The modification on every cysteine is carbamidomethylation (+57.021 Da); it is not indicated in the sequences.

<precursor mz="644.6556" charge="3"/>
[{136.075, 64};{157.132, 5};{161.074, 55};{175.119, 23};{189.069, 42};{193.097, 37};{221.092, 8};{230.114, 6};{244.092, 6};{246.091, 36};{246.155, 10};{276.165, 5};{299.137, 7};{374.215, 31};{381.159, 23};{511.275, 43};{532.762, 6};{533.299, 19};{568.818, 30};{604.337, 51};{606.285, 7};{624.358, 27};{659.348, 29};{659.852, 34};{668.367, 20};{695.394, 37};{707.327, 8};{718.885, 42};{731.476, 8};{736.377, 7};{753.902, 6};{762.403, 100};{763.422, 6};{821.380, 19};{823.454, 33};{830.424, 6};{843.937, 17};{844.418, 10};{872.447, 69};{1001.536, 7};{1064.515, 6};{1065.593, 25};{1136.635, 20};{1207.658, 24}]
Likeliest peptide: GMGYSTQAAK(gg)QALHQAR
Confidence: 99%
PTMs: a diglycine remnant of ubiquitin on K10
Formula: C80H130N28O26S
Precursor mass error: +0.9 ppm
Explained intensity: 84%
Bonds covered: 15 of 16
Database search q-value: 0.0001
Source protein: NEDD8 ultimate buster 1 (Nub1, P54729)
Residues: 440-456
Protein's organism: Mus musculus
Residues whose order the peaks leave open: G1-M2
Fragment ions:
136.075: immonium Y
161.074: a2
175.119: y1
189.069: b2
193.097: int GY-CO
221.092: int GY
230.114: int TQ
246.091: b3
246.155: y2
374.215: y3
511.275: y4
533.299: y8^2
568.818: y9^2
604.337: y10^2
624.358: y5
659.852: y11-NH3^2
668.367: y11^2
695.394: y6
718.885: y12^2
762.403: y13^2
823.454: y7
843.937: y14^2
872.447: y15^2
1065.593: y8
1136.635: y9
1207.658: y10

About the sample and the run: The sample material stems from Mus musculus. Sample conditions: material: macrophages; treatment: lipopolysaccharide; extract: K-ε-GG ubiquitin remnant peptide enrichment. enzyme=trypsin. Fragmentation: HCD; instrument: Q Exactive.